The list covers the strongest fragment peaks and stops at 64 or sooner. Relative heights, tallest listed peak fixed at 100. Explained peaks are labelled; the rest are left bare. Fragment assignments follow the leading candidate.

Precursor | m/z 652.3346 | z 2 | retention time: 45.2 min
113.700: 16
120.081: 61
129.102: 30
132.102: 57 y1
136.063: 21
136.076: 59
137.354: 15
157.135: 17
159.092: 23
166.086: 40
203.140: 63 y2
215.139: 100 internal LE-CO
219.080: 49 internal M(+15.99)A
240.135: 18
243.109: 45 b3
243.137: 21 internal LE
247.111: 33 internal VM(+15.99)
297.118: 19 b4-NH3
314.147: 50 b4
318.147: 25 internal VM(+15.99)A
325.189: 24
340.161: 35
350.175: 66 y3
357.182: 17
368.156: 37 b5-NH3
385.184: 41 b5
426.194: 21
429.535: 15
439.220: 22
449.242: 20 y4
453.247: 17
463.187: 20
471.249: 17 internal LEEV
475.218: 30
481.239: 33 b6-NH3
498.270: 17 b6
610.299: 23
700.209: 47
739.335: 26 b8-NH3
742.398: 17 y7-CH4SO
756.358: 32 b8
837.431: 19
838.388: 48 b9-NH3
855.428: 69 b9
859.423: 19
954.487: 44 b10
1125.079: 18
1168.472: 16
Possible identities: {"AGNAALEEVVM(+15.99)AL": "medium, 65%", "AGNAAIEEVVM(+15.99)AL": "very low, 35%"}
The sequence fits with Ile and with Leu.
Observed mass: 1302.655 Da

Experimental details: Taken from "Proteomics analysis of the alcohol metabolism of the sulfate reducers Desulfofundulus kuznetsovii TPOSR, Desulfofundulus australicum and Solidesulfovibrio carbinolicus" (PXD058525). Experimental condition: organism: Desulfofundulus kuznetsovii; strain: TPOSR; material: cells; genotype: wild type; treatment: electron donor: lactate (control); dose: 20 mM; time: mid-exponential phase; setting: 55 °C. Cleaved with trypsin. Which instrument and fragmentation? Orbitrap Exploris 480 and HCD.